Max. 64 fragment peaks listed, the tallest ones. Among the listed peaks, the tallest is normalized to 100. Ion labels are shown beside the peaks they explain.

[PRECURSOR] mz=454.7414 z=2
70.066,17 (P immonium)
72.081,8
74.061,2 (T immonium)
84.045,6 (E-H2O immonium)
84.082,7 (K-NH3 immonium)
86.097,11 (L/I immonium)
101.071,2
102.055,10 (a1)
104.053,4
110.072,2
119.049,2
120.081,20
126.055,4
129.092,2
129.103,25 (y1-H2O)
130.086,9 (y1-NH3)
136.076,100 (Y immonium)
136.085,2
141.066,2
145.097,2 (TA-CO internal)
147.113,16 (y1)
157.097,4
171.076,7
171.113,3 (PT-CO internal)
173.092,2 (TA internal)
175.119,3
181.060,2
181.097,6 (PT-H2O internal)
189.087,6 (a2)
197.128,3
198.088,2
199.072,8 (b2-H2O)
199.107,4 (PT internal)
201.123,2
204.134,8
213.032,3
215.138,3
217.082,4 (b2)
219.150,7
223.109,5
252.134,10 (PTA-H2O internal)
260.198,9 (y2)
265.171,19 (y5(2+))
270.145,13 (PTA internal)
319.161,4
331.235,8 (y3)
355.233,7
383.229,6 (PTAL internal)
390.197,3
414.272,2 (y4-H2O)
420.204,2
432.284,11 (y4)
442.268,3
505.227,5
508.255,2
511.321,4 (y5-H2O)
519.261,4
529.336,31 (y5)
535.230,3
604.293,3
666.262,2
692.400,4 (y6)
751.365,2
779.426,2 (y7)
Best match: ESYPTALK, very high, 99%
Calculated mass: 907.4651 Da | Precursor error: +3.5 ppm | Source protein: ATP synthase F(0) complex subunit B2, mitochondrial (asb-2, Q19126) | Position in protein: 218-225 | Taxon: Caenorhabditis elegans

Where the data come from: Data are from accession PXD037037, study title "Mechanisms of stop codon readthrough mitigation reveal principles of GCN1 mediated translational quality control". Species in the dataset: Caenorhabditis elegans and Homo sapiens. The peptides result from digestion with trypsin. MS2 spectra: HCD, acquired on Q Exactive HF.